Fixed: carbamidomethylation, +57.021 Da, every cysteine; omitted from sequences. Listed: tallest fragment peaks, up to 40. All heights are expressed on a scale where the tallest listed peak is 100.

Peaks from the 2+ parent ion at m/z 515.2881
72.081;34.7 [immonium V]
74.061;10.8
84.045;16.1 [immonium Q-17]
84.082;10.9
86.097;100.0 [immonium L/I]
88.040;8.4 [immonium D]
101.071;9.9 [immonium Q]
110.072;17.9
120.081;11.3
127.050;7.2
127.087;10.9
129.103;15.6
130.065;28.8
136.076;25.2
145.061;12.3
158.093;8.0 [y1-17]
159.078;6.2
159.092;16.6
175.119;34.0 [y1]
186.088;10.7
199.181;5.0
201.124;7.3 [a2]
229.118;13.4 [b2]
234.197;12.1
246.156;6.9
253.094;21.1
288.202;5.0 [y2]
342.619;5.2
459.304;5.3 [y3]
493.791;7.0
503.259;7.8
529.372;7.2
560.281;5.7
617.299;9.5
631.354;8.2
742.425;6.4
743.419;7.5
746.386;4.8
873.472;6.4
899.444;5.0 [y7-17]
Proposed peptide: LDDQVK(carb)IR
Est. probability: 0.90
Mass error: +0.2 ppm
Matched intensity: 45%
Backbone bonds with an ion: 4 of 7
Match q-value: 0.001

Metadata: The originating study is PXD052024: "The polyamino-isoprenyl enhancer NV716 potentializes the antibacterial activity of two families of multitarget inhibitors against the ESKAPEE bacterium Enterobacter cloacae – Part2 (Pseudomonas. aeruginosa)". The sample was taken from Pseudomonas aeruginosa BWHPSA046. Experimental condition: strain: PAO1; material: total cell lysate; extract: streptavidin enrichment of desthiobiotin-clicked proteins. Peptides were produced with trypsin as the protease. Spectrometer: Q Exactive Plus. Peaks come from MaxQuant's processed lists, in which most multiply charged fragments are given as 1+.